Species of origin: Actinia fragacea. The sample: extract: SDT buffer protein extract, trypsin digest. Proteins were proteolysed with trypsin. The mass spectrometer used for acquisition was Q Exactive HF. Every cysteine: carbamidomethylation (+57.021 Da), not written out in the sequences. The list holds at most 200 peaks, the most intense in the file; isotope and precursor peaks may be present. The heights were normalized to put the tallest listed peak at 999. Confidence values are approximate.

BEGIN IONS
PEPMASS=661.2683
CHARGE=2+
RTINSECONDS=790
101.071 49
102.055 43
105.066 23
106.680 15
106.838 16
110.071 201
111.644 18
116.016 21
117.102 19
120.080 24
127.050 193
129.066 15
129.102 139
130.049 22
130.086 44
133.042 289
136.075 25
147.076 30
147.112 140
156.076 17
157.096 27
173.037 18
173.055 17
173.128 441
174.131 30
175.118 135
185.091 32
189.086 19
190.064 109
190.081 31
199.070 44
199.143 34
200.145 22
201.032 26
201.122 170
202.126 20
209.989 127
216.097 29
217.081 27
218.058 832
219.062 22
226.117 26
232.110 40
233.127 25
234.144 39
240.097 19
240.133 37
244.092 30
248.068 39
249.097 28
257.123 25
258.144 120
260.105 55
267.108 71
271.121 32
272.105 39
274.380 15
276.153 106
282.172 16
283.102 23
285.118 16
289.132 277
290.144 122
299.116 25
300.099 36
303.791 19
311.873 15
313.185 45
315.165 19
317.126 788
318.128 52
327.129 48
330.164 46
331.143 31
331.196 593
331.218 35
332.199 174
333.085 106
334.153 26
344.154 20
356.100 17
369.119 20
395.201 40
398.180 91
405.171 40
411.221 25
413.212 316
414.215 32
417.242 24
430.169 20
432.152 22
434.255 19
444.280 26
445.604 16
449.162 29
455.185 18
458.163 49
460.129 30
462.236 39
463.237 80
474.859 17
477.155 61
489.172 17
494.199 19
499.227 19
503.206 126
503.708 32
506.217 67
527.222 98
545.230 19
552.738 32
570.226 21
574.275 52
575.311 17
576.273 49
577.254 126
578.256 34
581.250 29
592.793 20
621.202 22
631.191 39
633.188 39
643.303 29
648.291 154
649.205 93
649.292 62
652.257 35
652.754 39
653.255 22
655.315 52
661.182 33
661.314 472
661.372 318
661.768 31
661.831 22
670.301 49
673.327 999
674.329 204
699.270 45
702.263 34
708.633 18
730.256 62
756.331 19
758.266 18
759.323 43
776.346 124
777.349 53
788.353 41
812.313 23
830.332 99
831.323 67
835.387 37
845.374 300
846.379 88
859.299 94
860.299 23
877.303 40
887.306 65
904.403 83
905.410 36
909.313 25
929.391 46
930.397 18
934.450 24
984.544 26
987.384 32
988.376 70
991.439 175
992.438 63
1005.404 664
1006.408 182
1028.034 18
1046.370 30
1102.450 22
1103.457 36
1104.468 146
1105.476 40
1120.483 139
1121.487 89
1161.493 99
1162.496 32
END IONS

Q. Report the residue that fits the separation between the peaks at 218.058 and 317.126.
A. The observed gap, 99.068, agrees with the residue mass of valine (V), 99.068.

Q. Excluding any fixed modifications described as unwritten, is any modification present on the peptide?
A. No, there is none to report.

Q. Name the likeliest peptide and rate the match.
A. CGVCGDPYHEK, probability 99%

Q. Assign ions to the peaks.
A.
| m/z | ion |
|---|---|
| 102.055 | Imm-E |
| 110.071 | Imm-H |
| 129.102 | y1-H2O |
| 130.086 | y1-NH3 |
| 133.042 | a1 |
| 136.075 | Imm-Y |
| 147.112 | y1 |
| 157.096 | internal GV |
| 173.055 | internal GD |
| 190.064 | a2 |
| 218.058 | b2 |
| 219.062 | b2 M+1 |
| 232.110 | internal VC-CO |
| 249.097 | internal HE-H2O |
| 258.144 | y2-H2O |
| 260.105 | internal VC |
| 267.108 | internal HE |
| 276.153 | y2 |
| 289.132 | a3 |
| 299.116 | b3-H2O |
| 317.126 | b3 |
| 318.128 | b3 M+1 |
| 333.085 | internal CGD |
| 395.201 | y3-H2O |
| 398.180 | internal PYH |
| 413.212 | y3 |
| 414.215 | y3 M+1 |
| 430.169 | internal YHE |
| 432.152 | internal VCGD |
| 449.162 | a4 |
| 477.155 | b4 |
| 494.199 | y8-H2O 2+ |
| 503.206 | y8 2+ |
| 503.708 | y8 2+ M+1 |
| 527.222 | internal PYHE |
| 552.738 | y9 2+ |
| 576.273 | y4 |
| 581.250 | y10 2+ |
| 631.191 | b6-H2O |
| 649.205 | b6 |
| 652.257 | precursor-H2O 2+ |
| 652.754 | precursor-NH3 2+ |
| 653.255 | precursor-NH3 2+ M+1 |
| 655.315 | y5-H2O |
| 673.327 | y5 |
| 674.329 | y5 M+1 |
| 788.353 | y6 |
| 845.374 | y7 |
| 846.379 | y7 M+1 |
| 909.313 | b8 |
| 987.384 | y8-H2O |
| 988.376 | y8-NH3 |
| 1005.404 | y8 |
| 1006.408 | y8 M+1 |
| 1046.370 | b9 |
| 1104.468 | y9 |
| 1105.476 | y9 M+1 |
| 1161.493 | y10 |
| 1162.496 | y10 M+1 |